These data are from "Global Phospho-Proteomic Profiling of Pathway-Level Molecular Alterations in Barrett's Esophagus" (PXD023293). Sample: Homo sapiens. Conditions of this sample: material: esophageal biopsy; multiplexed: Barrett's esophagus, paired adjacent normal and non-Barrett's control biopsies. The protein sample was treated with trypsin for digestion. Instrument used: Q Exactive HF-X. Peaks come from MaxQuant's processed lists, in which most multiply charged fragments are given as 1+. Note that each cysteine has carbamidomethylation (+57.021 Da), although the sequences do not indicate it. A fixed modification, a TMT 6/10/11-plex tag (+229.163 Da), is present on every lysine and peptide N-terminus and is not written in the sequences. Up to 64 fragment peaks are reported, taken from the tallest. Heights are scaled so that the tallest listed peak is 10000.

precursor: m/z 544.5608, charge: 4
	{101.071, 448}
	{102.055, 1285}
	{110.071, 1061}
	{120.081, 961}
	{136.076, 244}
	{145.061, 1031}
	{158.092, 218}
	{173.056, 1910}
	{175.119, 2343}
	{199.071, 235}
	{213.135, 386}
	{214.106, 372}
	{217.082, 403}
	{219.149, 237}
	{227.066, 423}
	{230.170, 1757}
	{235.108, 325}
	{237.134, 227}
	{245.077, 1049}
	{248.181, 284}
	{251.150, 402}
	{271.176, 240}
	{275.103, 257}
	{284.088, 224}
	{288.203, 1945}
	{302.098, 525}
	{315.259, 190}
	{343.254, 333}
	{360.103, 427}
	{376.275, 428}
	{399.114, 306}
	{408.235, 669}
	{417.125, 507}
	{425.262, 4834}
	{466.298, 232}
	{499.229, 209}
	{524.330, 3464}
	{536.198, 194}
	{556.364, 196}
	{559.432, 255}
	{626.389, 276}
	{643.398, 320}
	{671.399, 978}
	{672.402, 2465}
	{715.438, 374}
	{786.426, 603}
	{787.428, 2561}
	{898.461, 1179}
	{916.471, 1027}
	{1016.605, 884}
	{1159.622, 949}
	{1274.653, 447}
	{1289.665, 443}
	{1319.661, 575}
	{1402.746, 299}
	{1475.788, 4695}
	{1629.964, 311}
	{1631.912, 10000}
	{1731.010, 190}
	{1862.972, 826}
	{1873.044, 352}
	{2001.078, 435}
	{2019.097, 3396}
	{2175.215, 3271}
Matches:
1. KYYMDLKENQR, very likely
Modifications: only the fixed ones; Chemical formula: C89[13C]12H162N21[15N]3O26S; Calculated monoisotopic mass: 2174.2126 Da; Cleavages seen: 4 of 10; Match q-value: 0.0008; Source protein: Transcriptional activator protein Pur-alpha (PURA, Q00577); Residues: 154-164; Protein's organism: Homo sapiens; Neutral mass: 2174.214 Da; Order not shown by the fragments: K1-D5, L6-K7, E8-N9
Annotation: y1 175.12, y6 1016.61, b5 1159.62, b7 1629.96, b9 1873.04, y1-NH3 158.09, a1 559.43, prec 2175.22, imm Q 101.07, imm E 102.06, imm Y 136.08, cleaved tag 230.17